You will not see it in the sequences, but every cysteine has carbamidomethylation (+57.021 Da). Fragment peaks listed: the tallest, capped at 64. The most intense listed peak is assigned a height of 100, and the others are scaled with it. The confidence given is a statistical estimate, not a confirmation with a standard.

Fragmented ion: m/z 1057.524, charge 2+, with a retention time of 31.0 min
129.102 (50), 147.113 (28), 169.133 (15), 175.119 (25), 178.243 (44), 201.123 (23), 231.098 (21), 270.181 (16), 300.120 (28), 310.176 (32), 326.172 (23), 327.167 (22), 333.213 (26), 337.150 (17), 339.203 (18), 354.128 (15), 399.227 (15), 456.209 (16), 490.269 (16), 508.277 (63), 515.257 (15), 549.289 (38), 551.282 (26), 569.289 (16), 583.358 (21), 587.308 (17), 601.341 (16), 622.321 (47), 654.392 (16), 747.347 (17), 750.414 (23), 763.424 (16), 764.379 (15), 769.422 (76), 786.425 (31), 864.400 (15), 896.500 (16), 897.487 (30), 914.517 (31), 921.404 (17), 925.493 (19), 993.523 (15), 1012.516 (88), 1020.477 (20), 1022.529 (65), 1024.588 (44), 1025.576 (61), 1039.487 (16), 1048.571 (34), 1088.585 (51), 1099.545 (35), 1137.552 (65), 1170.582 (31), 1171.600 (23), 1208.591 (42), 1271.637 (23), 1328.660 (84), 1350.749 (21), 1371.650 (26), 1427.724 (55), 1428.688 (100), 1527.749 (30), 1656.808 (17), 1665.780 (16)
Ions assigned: {"129.102": "a2", "147.113": "y1", "270.181": "b3", "310.176": "y2", "339.203": "b4-18", "490.269": "y4-18", "508.277": "y4", "569.289": "y10(2+)", "587.308": "b6", "622.321": "y5", "750.414": "y6", "764.379": "y14(2+)", "1022.529": "y9", "1137.552": "y10", "1208.591": "y11", "1371.650": "y12", "1428.688": "y13", "1527.749": "y14", "1656.808": "y15"}
Rank 1: GVLSTEVGYAN[+0.9840]GNTKNPTYK (confident, 99%)
PTMs: deamidation on N11 | Molecular formula: C92H144N24O33 | Share of listed intensity explained: 34% | Bonds covered: 13 of 19 | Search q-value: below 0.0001 | Observed mass: 2113.033 Da

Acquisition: The analysed material came from Prevotella intermedia ATCC 25611 = DSM 20706. enzyme=trypsin. Instrument: Orbitrap Fusion Lumos.